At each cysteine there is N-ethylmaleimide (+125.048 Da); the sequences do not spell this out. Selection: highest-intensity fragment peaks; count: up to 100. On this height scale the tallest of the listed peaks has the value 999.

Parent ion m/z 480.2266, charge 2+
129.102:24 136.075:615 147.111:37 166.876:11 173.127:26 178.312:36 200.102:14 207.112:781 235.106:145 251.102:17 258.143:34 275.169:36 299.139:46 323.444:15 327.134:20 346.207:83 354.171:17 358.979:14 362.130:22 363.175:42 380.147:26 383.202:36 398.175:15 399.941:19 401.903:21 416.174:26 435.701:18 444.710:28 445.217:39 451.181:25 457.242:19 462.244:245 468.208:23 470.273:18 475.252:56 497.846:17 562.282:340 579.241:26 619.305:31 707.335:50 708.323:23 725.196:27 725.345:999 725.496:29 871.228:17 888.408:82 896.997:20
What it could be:
- AYYSEAQK: 99%
Explained intensity: 84% | Cleavages seen: 7 of 7 | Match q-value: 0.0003 | Residues whose order the peaks leave open: none
Ions assigned: [(725.35, "y6"), (207.11, "a2"), (136.08, "immonium Y"), (562.28, "y5"), (235.11, "b2"), (346.21, "y3"), (888.41, "y7"), (475.25, "y4"), (707.34, "y6-18"), (299.14, "internal YY-28"), (363.18, "y6^2+"), (147.11, "y1"), (275.17, "y2"), (258.14, "y2-17"), (444.71, "y7^2+"), (380.15, "internal YSE"), (416.17, "internal SEAQ"), (451.18, "internal YSEA"), (129.10, "y1-18"), (708.32, "y6-17"), (327.13, "internal YY"), (457.24, "y4-18"), (435.70, "y7-18^2+"), (251.10, "internal YS"), (354.17, "y6-18^2+"), (398.18, "b3"), (200.10, "internal AQ")]

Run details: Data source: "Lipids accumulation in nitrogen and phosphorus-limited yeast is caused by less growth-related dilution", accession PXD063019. The study covers Yarrowia lipolytica and Rhodotorula toruloides. Experimental condition: strain: IFO0880; material: cells; method: label-free data-dependent acquisition, Orbitrap Fusion Lumos. Enzyme: trypsin. Frag. method: HCD.